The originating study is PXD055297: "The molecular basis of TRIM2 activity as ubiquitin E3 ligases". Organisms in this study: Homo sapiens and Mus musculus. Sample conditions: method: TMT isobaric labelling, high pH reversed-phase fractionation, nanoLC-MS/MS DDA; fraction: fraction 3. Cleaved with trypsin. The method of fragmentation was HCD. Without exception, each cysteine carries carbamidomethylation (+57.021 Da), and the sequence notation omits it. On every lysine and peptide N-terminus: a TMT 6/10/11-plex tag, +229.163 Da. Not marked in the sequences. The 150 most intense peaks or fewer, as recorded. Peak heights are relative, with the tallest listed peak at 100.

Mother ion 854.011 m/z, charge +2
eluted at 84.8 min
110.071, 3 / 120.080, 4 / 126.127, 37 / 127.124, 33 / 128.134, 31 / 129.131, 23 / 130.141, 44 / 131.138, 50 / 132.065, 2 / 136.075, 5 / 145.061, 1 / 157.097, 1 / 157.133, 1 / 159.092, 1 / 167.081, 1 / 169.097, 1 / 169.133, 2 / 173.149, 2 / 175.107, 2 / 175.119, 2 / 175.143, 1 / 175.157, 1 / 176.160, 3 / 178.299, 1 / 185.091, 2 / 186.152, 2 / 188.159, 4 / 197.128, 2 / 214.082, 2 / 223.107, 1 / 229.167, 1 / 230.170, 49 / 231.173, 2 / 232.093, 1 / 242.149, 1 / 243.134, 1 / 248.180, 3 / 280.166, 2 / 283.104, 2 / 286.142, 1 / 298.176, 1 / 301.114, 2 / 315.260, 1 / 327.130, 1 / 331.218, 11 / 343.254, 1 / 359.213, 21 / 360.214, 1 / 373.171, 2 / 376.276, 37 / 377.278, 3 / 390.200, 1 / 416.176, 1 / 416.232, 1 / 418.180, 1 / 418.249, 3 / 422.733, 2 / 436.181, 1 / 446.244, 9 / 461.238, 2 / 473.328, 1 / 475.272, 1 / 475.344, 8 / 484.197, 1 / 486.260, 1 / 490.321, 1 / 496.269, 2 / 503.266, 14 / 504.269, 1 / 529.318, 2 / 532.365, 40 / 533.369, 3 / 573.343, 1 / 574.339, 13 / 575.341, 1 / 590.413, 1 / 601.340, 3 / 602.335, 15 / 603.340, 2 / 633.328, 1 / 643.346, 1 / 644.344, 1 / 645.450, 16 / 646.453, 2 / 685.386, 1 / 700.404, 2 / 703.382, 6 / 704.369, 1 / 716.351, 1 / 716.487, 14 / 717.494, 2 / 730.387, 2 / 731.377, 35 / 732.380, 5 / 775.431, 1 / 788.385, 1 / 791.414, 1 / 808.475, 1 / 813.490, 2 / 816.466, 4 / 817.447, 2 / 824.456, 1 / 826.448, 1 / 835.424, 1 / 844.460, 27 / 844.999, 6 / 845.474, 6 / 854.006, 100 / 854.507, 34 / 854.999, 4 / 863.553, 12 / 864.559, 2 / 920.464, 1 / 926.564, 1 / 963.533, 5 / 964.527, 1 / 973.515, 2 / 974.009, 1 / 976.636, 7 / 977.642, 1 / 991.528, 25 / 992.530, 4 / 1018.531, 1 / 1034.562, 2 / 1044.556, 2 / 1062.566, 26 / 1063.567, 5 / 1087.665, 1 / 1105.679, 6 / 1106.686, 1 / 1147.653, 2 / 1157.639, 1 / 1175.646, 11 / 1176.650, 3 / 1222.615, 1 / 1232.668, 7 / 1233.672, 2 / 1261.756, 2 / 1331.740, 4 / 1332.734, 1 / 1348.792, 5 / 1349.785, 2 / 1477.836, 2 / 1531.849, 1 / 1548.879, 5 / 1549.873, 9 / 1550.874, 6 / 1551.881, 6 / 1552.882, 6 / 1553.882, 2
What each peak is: y1 +K 376.28; y2 +V 475.34; y3 +G 532.37; y4 +I 645.45; y5 +A 716.49; y6 +F 863.55; y7 +L 976.64; y8 +E 1105.68; y11 +SGV 1348.79; b1 +E 359.21; b2 +S 446.24; b3 +G 503.27; b4 +V 602.34; b5 +E 731.38; b6 +L 844.46; b7 +F 991.53; b8 +A 1062.57; b9 +I 1175.65; b10 +G 1232.67; b11 +V 1331.74; y8-H2O 1087.67; b6-H2O 826.45; b7-H2O 973.52; b8-H2O 1044.56; b9-H2O 1157.64; a1 331.22; a2 418.25; a3 475.27; a4 574.34; a5 703.38; a6 816.47; a7 963.53; a9 1147.65; parent-H2O²⁺ 845.00; parent²⁺ 854.01; internal SG 145.06; internal GV 157.10; internal AIG 242.15; internal EL 243.13; internal GVE 286.14; internal SGVE 373.17; internal ELF 390.20; internal ELFA 461.24; imm F 120.08; whole tag 230.17; reporter 126.13; reporter 127.12; reporter 128.13; reporter 129.13; reporter 130.14; reporter 131.14; whole tag isotope 231.17; b1 isotope 360.21; y1 isotope 377.28; b3 isotope 504.27; y3 isotope 533.37; a4 isotope 575.34; b4 isotope 603.34; y4 isotope 646.45; y5 isotope 717.49; b5 isotope 732.38; parent²⁺ isotope 854.51; y6 isotope 864.56; y7 isotope 977.64; b7 isotope 992.53; b8 isotope 1063.57; y8 isotope 1106.69; b9 isotope 1176.65; b10 isotope 1233.67; b11 isotope 1332.73; y11 isotope 1349.79
Top hit: ESGVELFAIGVK - 0.99
Molecular formula: C73[13C]8H133N15[15N]2O22 | Intensity explained: 85% | Residues the ladder does not order: none